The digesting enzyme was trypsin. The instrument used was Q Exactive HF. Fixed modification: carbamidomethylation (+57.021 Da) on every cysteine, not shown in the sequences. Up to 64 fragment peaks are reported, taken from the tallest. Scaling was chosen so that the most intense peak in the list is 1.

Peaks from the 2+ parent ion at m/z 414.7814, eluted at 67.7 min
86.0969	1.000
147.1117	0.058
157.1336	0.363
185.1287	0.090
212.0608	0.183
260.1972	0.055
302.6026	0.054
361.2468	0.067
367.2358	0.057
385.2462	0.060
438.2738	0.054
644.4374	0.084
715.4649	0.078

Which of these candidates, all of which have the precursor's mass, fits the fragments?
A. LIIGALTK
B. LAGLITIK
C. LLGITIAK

Choice B (LAGLITIK). Matched b and y ions per candidate: 3 for A, 6 for B and 2 for C.

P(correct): 99%
Assignments: 86.0969 = immonium L/I; 147.1117 = y1; 157.1336 = a2; 185.1287 = b2; 260.1972 = y2; 361.2468 = y3; 385.2462 = internal GLIT; 644.4374 = y6; 715.4649 = y7